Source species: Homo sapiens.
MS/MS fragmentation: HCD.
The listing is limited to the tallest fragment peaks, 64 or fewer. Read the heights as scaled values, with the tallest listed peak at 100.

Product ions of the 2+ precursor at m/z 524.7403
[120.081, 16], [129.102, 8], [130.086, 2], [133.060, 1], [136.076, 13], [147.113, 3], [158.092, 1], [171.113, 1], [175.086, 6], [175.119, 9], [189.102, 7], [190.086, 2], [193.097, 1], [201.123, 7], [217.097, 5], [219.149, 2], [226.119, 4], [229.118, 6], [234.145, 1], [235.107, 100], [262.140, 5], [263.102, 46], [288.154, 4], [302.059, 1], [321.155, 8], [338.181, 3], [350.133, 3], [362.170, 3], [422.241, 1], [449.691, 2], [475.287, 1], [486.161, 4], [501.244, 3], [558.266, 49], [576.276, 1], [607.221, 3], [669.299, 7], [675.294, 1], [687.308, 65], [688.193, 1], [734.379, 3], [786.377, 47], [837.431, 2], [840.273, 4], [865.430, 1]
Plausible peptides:
* DFVEGYYR, probability 0.99
Modifications: none | Calculated monoisotopic mass: 1047.4662 Da | Matched intensity: 83% | Bonds covered: 6 of 7 | Source protein: Chondroitin sulfate N-acetylgalactosaminyltransferase 2 (CSGALNACT2, Q8N6G5) | Residues: 217-224 | Protein's organism: Homo sapiens | Order not shown by the fragments: D1-F2
Fragment matches: {"120.081": "imm(F)", "136.076": "imm(Y)", "158.092": "y_1-NH3", "175.119": "y_1", "201.123": "internal VE-CO", "229.118": "internal VE", "235.107": "a_2", "263.102": "b_2", "321.155": "y_2-NH3", "338.181": "y_2", "350.133": "internal EGY", "362.170": "b_3", "501.244": "y_3", "558.266": "y_4", "669.299": "y_5-H2O", "687.308": "y_5", "786.377": "y_6"}